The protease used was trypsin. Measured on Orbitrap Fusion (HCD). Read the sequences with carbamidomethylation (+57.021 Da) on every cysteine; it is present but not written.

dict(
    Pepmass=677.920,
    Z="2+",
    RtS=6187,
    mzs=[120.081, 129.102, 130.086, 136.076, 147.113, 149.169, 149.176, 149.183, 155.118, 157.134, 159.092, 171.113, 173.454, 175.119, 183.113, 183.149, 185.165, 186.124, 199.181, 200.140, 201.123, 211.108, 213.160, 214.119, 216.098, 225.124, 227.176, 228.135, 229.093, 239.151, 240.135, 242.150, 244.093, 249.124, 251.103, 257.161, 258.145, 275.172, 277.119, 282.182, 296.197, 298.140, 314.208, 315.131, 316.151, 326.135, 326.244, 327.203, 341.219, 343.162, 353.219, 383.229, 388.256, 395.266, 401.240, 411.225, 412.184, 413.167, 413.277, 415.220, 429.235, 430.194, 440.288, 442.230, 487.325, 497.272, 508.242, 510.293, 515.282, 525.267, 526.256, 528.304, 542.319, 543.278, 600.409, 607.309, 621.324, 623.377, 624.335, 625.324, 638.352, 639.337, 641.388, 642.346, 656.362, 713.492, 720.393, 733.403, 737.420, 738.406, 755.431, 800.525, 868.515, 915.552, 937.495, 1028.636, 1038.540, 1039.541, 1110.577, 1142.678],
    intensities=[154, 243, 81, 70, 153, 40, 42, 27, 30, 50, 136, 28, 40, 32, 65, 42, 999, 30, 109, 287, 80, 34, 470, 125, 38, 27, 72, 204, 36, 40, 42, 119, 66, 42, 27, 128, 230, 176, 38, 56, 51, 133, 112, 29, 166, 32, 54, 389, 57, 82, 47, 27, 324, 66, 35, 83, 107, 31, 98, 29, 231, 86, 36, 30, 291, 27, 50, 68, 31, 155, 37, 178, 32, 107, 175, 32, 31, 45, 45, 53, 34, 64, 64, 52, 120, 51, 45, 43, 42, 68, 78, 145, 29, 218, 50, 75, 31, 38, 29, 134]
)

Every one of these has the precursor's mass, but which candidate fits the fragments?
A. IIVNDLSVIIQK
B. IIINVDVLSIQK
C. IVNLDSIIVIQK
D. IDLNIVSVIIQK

C fits best. Matching the b and y ions to the spectrum gives 10 for A, 4 for B, 16 for C and 5 for D.

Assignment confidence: almost certain
Assigned peaks: 185.165 = a2+; 213.160 = b2+; 327.203 = b3+; 388.256 = y3+; 487.325 = y4+; 200.140 = NL-CO internal; 129.102 = y1-H2O+; 429.235 = LDSI internal; 258.145 = y2-NH3+; 915.552 = y8+; 228.135 = NL internal; 275.172 = y2+; 600.409 = y5+; 316.151 = LDS internal; 147.113 = y1+; 800.525 = y7+; 1142.678 = y10+; 298.140 = LDS-H2O internal; 257.161 = y2-H2O+; 214.119 = VN internal; 242.150 = IQ internal; 314.208 = SII internal; 199.181 = II-CO internal; 413.277 = SIIV internal; 430.194 = NLDS internal; 343.162 = NLD internal; 130.086 = y1-NH3+; 201.123 = SI internal; 755.431 = b7+; 1028.636 = y9+; 227.176 = II internal; 738.406 = b7-NH3+; 183.113 = SI-H2O internal; 341.219 = VIQ internal; 326.244 = IIV internal; 625.324 = b6-NH3+; 642.346 = b6+; 713.492 = y6+; 296.197 = SII-H2O internal; 624.335 = b6-H2O+; 737.420 = b7-H2O+; 440.288 = b4+; 186.124 = VN-CO internal; 442.230 = VNLD internal; 868.515 = b8+